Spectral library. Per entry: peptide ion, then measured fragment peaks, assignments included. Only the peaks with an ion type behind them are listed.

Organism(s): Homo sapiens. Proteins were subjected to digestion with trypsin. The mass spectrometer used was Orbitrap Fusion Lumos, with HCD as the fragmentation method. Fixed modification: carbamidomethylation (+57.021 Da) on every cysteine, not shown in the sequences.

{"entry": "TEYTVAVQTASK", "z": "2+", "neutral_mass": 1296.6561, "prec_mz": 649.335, "Mz": [129.101,136.075,203.101,231.096,265.117,305.182,394.160,406.228,477.196,495.207,534.286,576.262,633.353,647.296,704.390,803.458,904.505,1067.566], "intensity": [10.5,17.3,45.8,70.6,8.5,8.5,23.3,18.9,15.0,10.9,21.1,10.5,39.0,6.5,100.0,58.3,71.3,92.8], "assignment": ["y1-H2O","imm Y","a2","b2","internal-YT","y3","b3","y4","b4-H2O","b4","y5","b5-H2O","y6","b6-H2O","y7","y8","y9","y10"]}
Estimated confidence: 99%